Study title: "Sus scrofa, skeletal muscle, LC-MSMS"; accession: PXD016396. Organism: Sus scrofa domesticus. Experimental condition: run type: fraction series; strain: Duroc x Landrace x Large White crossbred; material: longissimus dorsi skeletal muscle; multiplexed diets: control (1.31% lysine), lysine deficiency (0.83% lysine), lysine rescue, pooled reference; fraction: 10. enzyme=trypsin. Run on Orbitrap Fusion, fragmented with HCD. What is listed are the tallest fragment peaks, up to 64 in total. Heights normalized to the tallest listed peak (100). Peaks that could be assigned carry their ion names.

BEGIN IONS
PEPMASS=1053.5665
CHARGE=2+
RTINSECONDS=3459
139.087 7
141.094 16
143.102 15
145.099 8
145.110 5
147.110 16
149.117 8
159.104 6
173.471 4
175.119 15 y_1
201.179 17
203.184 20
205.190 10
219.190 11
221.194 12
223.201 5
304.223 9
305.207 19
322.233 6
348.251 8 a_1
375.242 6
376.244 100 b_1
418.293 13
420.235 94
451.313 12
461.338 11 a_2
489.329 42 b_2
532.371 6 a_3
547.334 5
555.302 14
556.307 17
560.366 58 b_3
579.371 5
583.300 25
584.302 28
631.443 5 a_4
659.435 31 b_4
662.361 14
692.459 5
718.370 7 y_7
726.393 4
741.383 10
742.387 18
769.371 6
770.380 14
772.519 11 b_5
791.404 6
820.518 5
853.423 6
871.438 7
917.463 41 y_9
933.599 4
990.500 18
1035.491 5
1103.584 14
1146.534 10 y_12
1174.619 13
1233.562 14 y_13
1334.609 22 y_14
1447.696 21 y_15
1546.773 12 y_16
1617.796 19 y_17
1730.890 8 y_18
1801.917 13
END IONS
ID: [iTRAQ8plex]-AIAVLTSGGDAQGMNAAVR (0.99)
Modified residues: an iTRAQ 8-plex tag on the N-terminus; Formula: C81[13C]7H152N27[15N]O29S; Theoretical neutral mass: 2105.1206 Da; Share of listed intensity explained: 43%; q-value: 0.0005; Residues the ladder does not order: G8-D10, A11-Q12, G13-V18
Further peaks fit a co-eluting peptide: [iTRAQ8plex]-IEDEQALAIQLQK[iTRAQ8plex], 2+, precursor 1054.12. Ions: b_2 547.33, b_3 662.36, y_3 692.46, b_4 791.40, y_4 820.52, y_5 933.60, b_6 990.50, b_7 1103.58, b_8 1174.62